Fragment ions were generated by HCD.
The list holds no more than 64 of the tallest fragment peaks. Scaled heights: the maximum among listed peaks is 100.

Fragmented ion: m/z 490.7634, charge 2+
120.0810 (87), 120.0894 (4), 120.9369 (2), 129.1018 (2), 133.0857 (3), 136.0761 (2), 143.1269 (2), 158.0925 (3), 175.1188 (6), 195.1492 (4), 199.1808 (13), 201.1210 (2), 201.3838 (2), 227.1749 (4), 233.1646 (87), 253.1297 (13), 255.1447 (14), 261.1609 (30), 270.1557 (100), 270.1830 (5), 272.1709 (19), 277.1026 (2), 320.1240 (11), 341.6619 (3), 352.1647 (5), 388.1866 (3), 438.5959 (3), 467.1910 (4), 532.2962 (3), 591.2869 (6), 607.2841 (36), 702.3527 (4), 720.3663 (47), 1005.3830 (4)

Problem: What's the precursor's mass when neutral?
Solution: 979.512 Da [(m/z − 1.00728) × 2].

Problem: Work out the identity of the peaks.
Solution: {"120.0810": "imm. F", "136.0761": "imm. Y", "158.0925": "y1-NH3", "175.1188": "y1", "199.1808": "LI-CO internal", "227.1749": "LI internal", "233.1646": "a2", "255.1447": "y2-NH3", "261.1609": "b2", "272.1709": "y2", "607.2841": "y5", "702.3527": "y6-H2O", "720.3663": "y6"}

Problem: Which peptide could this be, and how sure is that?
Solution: FLIDGYPR (95%)

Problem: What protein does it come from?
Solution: Adenylate kinase isoenzyme 5 (AK5, Q9Y6K8), residues 458 to 465 (shared; other genes: 1).

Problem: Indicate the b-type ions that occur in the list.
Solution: b2.

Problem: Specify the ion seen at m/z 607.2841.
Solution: Ion y5 is the peak at m/z 607.2841: the last 5 residues (DGYPR), charge 1+.